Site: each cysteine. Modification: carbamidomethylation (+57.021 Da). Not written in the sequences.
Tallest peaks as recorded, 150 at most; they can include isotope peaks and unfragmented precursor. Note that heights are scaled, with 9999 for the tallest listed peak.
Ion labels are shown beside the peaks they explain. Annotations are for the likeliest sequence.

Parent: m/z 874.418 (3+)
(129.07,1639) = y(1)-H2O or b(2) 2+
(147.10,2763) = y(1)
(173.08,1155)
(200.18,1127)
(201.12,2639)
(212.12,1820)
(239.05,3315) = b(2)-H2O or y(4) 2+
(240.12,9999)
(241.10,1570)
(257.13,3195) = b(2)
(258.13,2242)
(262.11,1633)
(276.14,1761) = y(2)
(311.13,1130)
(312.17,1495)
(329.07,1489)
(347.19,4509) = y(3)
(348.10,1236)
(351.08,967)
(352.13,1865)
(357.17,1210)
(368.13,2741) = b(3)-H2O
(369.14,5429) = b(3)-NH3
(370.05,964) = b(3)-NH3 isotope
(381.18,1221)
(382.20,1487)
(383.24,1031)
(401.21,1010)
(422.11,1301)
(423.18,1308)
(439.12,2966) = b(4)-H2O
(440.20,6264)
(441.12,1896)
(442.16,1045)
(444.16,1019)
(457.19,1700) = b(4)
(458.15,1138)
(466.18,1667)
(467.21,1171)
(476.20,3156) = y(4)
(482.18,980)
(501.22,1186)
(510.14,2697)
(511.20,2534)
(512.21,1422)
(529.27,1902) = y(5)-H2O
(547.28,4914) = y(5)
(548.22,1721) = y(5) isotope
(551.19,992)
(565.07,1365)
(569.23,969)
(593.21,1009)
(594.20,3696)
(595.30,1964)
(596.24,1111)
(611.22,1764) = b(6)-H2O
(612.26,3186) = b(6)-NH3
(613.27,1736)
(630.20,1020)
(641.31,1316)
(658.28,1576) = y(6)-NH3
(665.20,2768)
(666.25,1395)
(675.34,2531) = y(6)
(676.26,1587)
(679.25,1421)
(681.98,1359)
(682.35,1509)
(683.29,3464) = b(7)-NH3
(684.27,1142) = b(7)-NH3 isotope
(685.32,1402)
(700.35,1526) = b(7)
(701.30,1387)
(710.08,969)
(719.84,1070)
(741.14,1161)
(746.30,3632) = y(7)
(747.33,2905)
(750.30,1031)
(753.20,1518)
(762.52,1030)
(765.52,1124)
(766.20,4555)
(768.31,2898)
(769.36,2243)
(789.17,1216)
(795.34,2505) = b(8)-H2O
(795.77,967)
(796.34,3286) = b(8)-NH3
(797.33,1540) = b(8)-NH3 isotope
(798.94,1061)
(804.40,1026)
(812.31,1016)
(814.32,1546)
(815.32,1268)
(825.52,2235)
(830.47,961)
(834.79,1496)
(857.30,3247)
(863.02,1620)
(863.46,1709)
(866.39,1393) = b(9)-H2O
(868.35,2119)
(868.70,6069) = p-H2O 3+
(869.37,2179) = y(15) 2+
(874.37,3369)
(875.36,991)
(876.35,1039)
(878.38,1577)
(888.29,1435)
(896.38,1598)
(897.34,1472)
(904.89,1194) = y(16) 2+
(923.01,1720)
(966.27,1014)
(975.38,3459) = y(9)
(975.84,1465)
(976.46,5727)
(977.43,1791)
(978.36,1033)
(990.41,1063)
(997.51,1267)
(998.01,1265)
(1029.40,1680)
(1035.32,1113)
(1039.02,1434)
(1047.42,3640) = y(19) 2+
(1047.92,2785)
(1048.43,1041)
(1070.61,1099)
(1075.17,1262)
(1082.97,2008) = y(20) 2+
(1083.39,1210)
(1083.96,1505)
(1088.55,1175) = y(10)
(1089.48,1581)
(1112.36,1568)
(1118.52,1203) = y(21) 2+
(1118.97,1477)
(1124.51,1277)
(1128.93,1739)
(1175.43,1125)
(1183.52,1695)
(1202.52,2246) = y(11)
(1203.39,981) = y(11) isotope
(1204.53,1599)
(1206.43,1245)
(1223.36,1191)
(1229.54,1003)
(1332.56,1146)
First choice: QQEAATALAEQQQNLTQAQAEAEK, carrying a sodium ion in place of a proton (+21.982 Da) at an undetermined site - 0.90
Measured neutral mass: 2620.232 Da

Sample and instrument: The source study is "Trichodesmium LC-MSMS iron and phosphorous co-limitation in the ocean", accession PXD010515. Biological source: Trichodesmium erythraeum IMS101. Recorded for this sample: strain: IMS101. Protease: trypsin. Instrument = Orbitrap Fusion. Low-resolution MS/MS; allow 0.5 m/z on fragment masses.